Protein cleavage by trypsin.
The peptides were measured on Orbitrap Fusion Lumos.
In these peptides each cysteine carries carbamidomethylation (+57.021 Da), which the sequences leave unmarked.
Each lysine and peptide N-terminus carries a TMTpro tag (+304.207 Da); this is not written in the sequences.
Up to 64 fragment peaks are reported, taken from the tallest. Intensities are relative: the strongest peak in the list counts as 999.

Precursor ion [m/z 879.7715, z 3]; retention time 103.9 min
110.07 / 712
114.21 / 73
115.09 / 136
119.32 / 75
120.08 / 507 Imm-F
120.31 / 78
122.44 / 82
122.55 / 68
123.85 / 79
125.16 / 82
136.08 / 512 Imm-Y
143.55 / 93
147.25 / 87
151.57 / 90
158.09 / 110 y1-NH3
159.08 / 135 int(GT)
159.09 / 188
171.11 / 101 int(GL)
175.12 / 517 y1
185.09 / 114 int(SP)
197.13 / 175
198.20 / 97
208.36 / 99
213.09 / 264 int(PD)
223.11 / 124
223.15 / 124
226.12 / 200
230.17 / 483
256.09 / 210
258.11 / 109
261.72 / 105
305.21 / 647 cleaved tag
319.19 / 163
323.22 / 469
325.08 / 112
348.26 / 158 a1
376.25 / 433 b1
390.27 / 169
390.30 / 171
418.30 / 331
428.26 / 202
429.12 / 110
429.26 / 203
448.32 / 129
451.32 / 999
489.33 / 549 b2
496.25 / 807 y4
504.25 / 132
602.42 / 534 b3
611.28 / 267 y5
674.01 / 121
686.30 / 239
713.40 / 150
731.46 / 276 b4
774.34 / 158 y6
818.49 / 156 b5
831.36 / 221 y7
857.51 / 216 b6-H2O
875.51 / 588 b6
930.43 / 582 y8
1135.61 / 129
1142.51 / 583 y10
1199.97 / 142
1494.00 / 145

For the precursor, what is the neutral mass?
That works out to 2636.293 Da: (m/z − 1.00728) × 3.

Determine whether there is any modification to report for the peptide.
Yes, as follows: deamidation on N18.

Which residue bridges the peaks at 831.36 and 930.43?
Gap: 99.07 | Match: valine (V) | Residue mass: 99.07

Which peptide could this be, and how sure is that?
- ALIESGLGTDFSPDVGYN(deam)GYTR (confident)

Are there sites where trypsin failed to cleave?
It has none.